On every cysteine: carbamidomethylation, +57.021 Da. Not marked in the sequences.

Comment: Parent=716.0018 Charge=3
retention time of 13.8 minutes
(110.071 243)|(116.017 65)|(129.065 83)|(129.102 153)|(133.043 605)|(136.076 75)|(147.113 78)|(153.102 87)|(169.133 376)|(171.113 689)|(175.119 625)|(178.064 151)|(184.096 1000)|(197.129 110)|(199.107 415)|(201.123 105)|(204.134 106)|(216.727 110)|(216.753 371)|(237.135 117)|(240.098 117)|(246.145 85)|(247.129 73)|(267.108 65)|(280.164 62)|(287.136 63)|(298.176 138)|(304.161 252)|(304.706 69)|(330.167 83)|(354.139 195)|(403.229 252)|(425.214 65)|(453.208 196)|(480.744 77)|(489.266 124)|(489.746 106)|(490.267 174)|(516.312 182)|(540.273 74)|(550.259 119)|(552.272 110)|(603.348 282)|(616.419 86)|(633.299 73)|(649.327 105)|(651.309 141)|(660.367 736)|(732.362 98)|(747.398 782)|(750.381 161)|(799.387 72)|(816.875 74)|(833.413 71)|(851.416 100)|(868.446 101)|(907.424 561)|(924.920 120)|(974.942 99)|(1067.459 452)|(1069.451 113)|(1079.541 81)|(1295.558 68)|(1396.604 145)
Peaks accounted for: y1 = 175.12, y2 = 304.16, y3 = 403.23, y4 = 516.31, y5 = 603.35, y6 = 660.37, y7 = 747.40, y8 = 907.42, y9 = 1067.46, y10 = 1295.56, y11 = 1396.60, y13++ = 816.88, y15++ = 924.92, b2 = 199.11, b3 = 298.18, b6 = 651.31, b7 = 750.38, b8 = 851.42, b9 = 1079.54, b9++ = 540.27, y2-NH3 = 287.14, b3-H2O = 280.16, b6-H2O = 633.30, b7-H2O = 732.36, b8-H2O = 833.41, a2 = 171.11, int(PV-CO) = 169.13, int(PV) = 197.13, int(VT) = 201.12, int(HV) = 237.14, int(EH) = 267.11, int(TK(succ)) = 330.17, int(SEH) = 354.14, int(VSEH) = 453.21, int(PVSEH) = 550.26, int(PVSEHV) = 649.33, imm. H = 110.07, imm. C(cam) = 133.04
Leading candidate: TPVSEHVTK(succ)CCSGSLVER 99%
Modified residues: succinylation on K9
Backbone bonds with an ion: 15 of 17
Protein: Albumin (Alb, P07724)
Protein positions: 491-508
Protein's organism: Mus musculus
Observed mass: 2144.984 Da
Residues the ladder does not order: T1-P2, S4-E5

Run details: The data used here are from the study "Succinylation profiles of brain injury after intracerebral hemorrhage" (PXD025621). The sample was obtained from Mus musculus. The sample: strain: C57BL/6; material: brain tissue; treatment: sham (saline injection); time: 3 days after surgery; extract: succinyllysine-enriched peptides. The proteins were cleaved with trypsin. MS/MS on Q Exactive HF, fragmentation by HCD.